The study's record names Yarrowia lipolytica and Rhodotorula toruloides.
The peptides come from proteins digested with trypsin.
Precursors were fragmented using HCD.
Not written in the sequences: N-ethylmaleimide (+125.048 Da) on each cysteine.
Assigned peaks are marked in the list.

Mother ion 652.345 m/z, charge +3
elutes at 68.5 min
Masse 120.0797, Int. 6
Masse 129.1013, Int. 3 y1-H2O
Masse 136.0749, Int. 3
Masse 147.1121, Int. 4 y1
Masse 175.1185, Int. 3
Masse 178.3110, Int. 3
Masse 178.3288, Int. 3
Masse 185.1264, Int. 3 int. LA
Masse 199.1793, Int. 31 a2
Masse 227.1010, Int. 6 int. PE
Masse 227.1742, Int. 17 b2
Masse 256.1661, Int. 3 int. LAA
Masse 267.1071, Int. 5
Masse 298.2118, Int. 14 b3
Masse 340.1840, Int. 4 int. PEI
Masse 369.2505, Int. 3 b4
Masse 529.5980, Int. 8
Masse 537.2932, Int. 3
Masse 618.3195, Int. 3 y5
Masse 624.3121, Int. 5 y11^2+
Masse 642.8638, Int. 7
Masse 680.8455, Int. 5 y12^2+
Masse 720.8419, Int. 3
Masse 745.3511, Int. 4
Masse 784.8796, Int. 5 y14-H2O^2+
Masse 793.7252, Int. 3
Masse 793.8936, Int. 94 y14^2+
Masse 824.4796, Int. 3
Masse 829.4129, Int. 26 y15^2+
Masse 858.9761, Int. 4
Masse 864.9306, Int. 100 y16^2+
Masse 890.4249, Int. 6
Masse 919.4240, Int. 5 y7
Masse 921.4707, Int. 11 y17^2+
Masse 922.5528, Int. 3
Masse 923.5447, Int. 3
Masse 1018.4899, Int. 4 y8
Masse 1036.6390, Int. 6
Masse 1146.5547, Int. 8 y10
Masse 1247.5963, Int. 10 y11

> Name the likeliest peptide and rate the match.
LLAAPEITGAVWDRDAEK (99%)

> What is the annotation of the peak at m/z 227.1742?
That peak, m/z 227.1742, is b2: the first 2 residues (LL), charge 1+.

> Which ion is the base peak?
m/z 864.9306, ion y16^2+, the last 16 residues (AAPEITGAVWDRDAEK), charge 2+.

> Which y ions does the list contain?
y1, y5, y7, y8, y10, y11, y12, y14, y15, y16 and y17.